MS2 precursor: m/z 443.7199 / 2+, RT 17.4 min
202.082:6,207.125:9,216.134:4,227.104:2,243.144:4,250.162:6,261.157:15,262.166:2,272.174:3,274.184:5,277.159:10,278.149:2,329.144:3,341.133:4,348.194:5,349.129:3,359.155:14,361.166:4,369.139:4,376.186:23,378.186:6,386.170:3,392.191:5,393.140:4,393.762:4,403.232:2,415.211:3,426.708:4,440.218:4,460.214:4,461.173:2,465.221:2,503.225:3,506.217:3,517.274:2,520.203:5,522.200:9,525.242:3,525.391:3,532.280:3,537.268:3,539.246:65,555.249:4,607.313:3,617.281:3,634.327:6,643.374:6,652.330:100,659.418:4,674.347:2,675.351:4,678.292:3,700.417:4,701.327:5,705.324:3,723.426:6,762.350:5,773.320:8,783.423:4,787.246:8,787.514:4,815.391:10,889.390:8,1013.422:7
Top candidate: AYLYDNK
Confidence in the match: 0.99
Mods: none
Elemental formula: C41H59N9O13
Matched intensity: 53%
Bond coverage: 5 of 6
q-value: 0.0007
Source protein: Starch-binding associating with outer membrane (SAMN05444388_101373, A0A1M5GES7)
Protein positions: 226-232
Order not shown by the fragments: N6-K7
Labelled peaks: 243.144 is y2-H2O, 261.157 is y2, 348.194 is b3, 359.155 is y3-NH3, 376.186 is y3, 393.140 is int(YDN), 440.218 is int(YLY), 539.246 is y4, 555.249 is int(YLYD), 634.327 is y5-H2O, 652.330 is y5, 815.391 is y6

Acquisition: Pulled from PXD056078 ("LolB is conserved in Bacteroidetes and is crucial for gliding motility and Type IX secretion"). The sample under study is from Flavobacterium johnsoniae. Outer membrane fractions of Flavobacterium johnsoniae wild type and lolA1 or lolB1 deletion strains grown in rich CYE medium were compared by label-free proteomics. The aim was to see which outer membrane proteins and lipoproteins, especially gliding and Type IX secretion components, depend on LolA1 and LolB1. The proteins had been digested by trypsin. Acquisition instrument: timsTOF Pro.